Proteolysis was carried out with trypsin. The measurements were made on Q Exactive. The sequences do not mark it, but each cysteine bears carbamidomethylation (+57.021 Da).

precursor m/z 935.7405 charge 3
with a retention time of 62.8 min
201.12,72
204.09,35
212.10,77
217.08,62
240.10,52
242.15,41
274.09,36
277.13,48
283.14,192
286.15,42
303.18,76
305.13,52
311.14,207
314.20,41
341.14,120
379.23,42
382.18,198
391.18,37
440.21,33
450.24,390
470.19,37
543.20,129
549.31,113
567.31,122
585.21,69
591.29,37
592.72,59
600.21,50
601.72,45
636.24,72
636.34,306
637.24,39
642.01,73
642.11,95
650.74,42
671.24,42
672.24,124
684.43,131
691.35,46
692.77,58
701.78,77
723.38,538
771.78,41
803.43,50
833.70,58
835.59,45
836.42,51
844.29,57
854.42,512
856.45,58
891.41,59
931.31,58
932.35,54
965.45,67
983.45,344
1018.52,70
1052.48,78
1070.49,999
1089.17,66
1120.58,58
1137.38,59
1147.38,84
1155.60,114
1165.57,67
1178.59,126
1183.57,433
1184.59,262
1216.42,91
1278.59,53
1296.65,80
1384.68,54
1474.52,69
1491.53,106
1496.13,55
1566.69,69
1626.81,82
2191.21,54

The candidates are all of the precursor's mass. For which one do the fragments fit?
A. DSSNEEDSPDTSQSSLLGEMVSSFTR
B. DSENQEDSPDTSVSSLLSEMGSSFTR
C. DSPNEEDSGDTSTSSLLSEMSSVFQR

Final answer: C, DSPNEEDSGDTSTSSLLSEMSSVFQR.

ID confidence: very strong
Peak assignments:
| m/z | ion |
|---|---|
| 201.12 | SL internal |
| 212.10 | PN internal |
| 217.08 | DT internal |
| 286.15 | y2-NH3 |
| 303.18 | y2 |
| 314.20 | SLL internal |
| 341.14 | PNE internal |
| 450.24 | y3 |
| 470.19 | PNEE internal |
| 543.20 | b5 |
| 549.31 | y4 |
| 585.21 | PNEED internal |
| 636.34 | y5 |
| 672.24 | b6 |
| 723.38 | y6 |
| 854.42 | y7 |
| 965.45 | y8-H2O |
| 983.45 | y8 |
| 1052.48 | y9-H2O |
| 1070.49 | y9 |
| 1165.57 | y10-H2O |
| 1183.57 | y10 |
| 1216.42 | b12-H2O |
| 1296.65 | y11 |
| 1491.53 | b15-H2O |